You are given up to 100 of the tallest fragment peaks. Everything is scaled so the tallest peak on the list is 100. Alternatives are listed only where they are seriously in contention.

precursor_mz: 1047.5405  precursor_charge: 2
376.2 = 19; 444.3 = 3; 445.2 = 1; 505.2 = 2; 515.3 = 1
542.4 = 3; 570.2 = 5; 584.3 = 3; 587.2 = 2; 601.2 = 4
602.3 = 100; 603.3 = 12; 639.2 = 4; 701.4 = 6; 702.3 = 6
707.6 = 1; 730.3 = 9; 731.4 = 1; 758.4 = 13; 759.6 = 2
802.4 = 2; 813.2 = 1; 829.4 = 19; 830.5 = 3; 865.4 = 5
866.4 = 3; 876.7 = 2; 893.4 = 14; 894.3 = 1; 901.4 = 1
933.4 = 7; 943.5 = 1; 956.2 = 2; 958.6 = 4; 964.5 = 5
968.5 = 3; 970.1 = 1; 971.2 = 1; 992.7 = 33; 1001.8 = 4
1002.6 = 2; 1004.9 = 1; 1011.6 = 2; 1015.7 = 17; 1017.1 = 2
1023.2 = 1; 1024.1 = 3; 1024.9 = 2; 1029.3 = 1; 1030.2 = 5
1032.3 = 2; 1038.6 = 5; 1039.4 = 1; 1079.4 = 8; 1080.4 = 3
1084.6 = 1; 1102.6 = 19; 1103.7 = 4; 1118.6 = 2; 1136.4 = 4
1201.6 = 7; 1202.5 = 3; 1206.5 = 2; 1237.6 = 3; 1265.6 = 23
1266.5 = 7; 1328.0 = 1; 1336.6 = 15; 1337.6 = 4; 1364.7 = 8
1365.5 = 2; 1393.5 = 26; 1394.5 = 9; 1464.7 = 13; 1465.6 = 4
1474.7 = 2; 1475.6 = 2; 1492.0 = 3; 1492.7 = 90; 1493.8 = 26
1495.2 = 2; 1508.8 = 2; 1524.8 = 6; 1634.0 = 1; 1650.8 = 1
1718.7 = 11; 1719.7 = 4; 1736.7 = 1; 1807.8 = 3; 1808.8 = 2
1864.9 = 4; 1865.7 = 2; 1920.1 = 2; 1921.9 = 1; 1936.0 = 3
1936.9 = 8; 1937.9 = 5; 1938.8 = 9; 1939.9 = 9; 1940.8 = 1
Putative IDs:
* [TMT6plex]-GPWC[Carbamidomethyl]YVSGEAGVPEK[TMT6plex]: almost certain, 99%
Modifications: a TMT 6/10/11-plex tag on the N-terminus, carbamidomethylation on C4 and a TMT 6/10/11-plex tag on K15
Calculated mass: 2093.0658 Da
Precursor error: +0.3 ppm
Intensity explained: 82%
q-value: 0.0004
Residues whose order the peaks leave open: P2-W3
Ions assigned: y1+ = 376.2; y2+ = 505.2; a3+ = 542.4; b3+ = 570.2; y3-H2O+ = 584.3; y3+ = 602.3; y3+ 13C = 603.3; y4+ = 701.4; a4+ = 702.3; b4+ = 730.3; b4+ 13C = 731.4; y5+ = 758.4; y5+ 13C = 759.6; y6+ = 829.4; y6+ 13C = 830.5; a5+ = 865.4; b5+ = 893.4; b5+ 13C = 894.3; y7+ = 958.6; a6+ = 964.5; b6+ = 992.7; y8+ = 1015.7; prec-H2O++ = 1038.6; b7+ = 1079.4; b7+ 13C = 1080.4; y9+ = 1102.6; y9+ 13C = 1103.7; b8-H2O+ = 1118.6; b8+ = 1136.4; y10+ = 1201.6; y10+ 13C = 1202.5; a9+ = 1237.6; b9+ = 1265.6; b9+ 13C = 1266.5; b10+ = 1336.6; b10+ 13C = 1337.6; y11+ = 1364.7; y11+ 13C = 1365.5; b11+ = 1393.5; b11+ 13C = 1394.5; a12+ = 1464.7; b12-H2O+ = 1474.7; b12-H2O+ 13C = 1475.6; b12+ = 1492.7; b12+ 13C = 1493.8; y12+ = 1524.8; b14+ = 1718.7; b14+ 13C = 1719.7; y14+ = 1807.8; y14+ 13C = 1808.8

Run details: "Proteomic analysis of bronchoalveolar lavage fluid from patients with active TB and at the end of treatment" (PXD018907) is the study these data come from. Species: Homo sapiens. Recorded for this sample: material: bronchoalveolar lavage fluid supernatant; mixed groups: active TB pretreatment and end of treatment in one TMT set; extract: albumin and IgG depleted, C18 StageTip fractionated peptides; fraction: fraction 5. Proteins were cut into peptides with trypsin. Peptides were fragmented with CID and the spectra were recorded on Orbitrap Fusion Lumos. MS2 resolution: low (0.5 m/z tolerance).